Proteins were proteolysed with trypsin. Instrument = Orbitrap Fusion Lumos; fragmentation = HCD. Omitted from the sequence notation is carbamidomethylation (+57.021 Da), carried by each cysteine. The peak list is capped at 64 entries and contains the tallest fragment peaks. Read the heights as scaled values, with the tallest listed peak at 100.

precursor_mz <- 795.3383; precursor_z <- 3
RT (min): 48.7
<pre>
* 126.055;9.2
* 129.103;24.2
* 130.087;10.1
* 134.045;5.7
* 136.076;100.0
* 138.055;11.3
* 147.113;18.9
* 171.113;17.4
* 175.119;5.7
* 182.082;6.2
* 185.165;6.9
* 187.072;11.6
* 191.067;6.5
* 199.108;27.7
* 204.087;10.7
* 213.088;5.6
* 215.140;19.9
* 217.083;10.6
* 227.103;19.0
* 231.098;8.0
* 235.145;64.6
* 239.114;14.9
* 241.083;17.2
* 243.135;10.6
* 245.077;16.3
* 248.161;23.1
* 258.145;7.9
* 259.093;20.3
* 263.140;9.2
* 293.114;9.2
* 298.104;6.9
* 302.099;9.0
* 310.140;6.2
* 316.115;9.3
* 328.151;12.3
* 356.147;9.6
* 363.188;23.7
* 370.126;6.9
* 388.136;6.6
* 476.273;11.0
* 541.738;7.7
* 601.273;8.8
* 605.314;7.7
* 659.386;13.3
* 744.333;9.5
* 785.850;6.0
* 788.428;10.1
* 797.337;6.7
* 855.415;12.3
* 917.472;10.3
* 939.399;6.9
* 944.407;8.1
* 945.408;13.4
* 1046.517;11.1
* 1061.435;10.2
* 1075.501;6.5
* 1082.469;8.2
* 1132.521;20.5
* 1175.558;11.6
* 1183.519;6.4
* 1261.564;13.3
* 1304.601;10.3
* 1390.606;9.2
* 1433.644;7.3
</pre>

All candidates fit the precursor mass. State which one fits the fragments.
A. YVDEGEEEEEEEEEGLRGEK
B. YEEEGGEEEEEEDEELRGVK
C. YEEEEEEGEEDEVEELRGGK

A
A count of matched b and y ions gives 11 for A, 2 for B and 4 for C.

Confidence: secure
Explained peaks: y1-H2O = 129.103, y1-NH3 = 130.087, Imm-Y = 136.076, y1 = 147.113, a2 = 235.145, y2-H2O = 258.145, b2 = 263.140, int. EGE-H2O = 298.104, int. DEG = 302.099, int. EGE = 316.115, int. EEE-H2O = 370.126, int. EEE = 388.136, y6 = 659.386, y7 = 788.428, y8 = 917.472, y16(2+) = 939.399, y9 = 1046.517, y18(2+) = 1061.435, y10 = 1175.558, y11 = 1304.601, y12 = 1433.644